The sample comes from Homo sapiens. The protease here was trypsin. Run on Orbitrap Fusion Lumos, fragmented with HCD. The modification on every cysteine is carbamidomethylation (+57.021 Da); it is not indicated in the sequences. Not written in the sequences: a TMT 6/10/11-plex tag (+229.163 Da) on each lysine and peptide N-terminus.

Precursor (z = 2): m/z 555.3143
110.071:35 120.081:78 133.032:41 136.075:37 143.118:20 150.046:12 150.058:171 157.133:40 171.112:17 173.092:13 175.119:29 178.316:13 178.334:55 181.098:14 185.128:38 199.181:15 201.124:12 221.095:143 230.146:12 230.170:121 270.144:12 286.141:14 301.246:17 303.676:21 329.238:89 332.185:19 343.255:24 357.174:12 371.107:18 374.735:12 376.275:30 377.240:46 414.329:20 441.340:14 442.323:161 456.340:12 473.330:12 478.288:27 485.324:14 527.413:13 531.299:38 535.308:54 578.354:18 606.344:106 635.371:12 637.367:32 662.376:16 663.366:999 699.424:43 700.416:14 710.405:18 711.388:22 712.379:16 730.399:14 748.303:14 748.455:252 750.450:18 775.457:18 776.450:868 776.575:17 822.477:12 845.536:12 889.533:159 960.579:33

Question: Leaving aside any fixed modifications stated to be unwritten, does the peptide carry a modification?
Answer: No reportable modification.

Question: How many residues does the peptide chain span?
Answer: The peptide has 9 residues.

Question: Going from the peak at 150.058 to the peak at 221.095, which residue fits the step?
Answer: For a gap of 71.037, the match is alanine (A), with residue mass 71.037.

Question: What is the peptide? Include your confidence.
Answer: FTGAGILAM - 0.99

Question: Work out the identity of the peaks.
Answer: 120.081 is imm F; 143.118 is int(GI-CO); 150.058 is y1+; 157.133 is int(LA-CO); 171.112 is int(GI); 185.128 is int(LA); 221.095 is y2+; 230.170 is cleaved tag; 377.240 is b1+; 478.288 is b2+; 535.308 is b3+; 578.354 is a4+; 606.344 is b4+; 635.371 is a5+; 663.366 is b5+; 748.455 is a6+; 776.450 is b6+; 889.533 is b7+; 960.579 is b8+